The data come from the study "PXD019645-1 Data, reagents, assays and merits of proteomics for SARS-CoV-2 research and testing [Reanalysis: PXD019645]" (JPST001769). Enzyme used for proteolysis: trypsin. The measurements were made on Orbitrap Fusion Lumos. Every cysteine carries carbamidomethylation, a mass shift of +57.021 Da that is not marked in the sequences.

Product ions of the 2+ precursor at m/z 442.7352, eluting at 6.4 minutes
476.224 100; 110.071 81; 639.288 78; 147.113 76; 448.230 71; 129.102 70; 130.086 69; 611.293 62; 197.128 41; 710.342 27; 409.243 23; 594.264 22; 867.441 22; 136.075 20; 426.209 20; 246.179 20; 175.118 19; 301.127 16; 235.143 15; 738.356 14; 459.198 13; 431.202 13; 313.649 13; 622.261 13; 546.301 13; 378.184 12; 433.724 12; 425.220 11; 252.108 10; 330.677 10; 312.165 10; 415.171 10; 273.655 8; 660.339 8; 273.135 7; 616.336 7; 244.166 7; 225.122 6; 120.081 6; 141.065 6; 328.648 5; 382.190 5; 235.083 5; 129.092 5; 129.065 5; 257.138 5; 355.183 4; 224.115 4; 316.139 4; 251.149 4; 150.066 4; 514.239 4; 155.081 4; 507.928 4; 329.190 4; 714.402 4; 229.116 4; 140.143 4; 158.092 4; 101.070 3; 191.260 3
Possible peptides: {"[-17.0265]-QLNHYVK": 0.99}
Mods: cyclisation to pyroglutamate on the N-terminus
Formula: C41H61N11O11
Calculated monoisotopic mass: 883.4552 Da
Cleavages seen: 5 of 6
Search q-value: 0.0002
Order not shown by the fragments: Q1-L2
Marked peaks:
  476.224 b4
  110.071 H immonium
  639.288 b5
  147.113 y1
  448.230 a4
  129.102 y1-18
  130.086 y1-17
  611.293 a5
  197.128 a2
  409.243 y3
  136.075 Y immonium
  246.179 y2
  301.127 internal HY
  738.356 b6
  459.198 b4-17
  622.261 b5-17
  546.301 y4
  433.724 p-18(2+)
  252.108 internal NH
  330.677 y5(2+)
  415.171 internal NHY
  273.655 y4(2+)
  660.339 y5
  273.135 internal HY-28
  225.122 b2
  224.115 internal NH-28
  514.239 internal NHYV
  101.070 Q immonium